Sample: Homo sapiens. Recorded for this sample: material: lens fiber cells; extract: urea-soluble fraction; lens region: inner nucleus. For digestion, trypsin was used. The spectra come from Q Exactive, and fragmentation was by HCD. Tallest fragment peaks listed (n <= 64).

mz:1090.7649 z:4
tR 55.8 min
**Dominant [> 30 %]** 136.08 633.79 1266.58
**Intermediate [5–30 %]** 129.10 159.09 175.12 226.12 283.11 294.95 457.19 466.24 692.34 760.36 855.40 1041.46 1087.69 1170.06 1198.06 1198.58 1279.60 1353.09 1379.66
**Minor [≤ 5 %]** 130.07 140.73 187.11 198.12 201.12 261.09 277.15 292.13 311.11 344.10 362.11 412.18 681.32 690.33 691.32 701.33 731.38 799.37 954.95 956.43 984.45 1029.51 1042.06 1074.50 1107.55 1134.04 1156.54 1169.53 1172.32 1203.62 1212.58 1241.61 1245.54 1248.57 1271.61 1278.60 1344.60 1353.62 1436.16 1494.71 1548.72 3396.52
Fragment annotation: Y immonium at 136.08 | W immonium at 159.09 | y1 at 175.12 | internal PQ-CO at 198.12 | internal SI at 201.12 | internal PQ at 226.12 | internal YI at 277.15 | internal YM[Oxidation]-CO at 283.11 | internal YQ at 292.13 | internal YM[Oxidation] at 311.11 | b3-H2O at 344.10 | b3 at 362.11 | internal PQGE at 412.18 | b4-H2O at 457.19 | y3 at 466.24 | y10(2+) at 633.79 | b12(2+) at 681.32 | y11(2+) at 690.33 | y5 at 692.34 | b6 at 760.36 | y6 at 855.40 | b16(2+) at 954.95 | y7 at 984.45 | y8 at 1041.46 | b19(2+) at 1134.04 | y9 at 1169.53 | b21(2+) at 1198.06 | y10-H2O at 1248.57 | y10 at 1266.58 | b22(2+) at 1279.60 | b12-NH3 at 1344.60 | b23(2+) at 1353.09 | y11 at 1379.66
Putative IDs:
1. C[Carbamidomethyl]NSIK[Carboxymethyl]VEGGTWAVYERPNFAGYM[Oxidation]YILPQGEYPEYQR, 0.40
2. anything else, 0.60
Precursor neutral mass: 4359.030 Da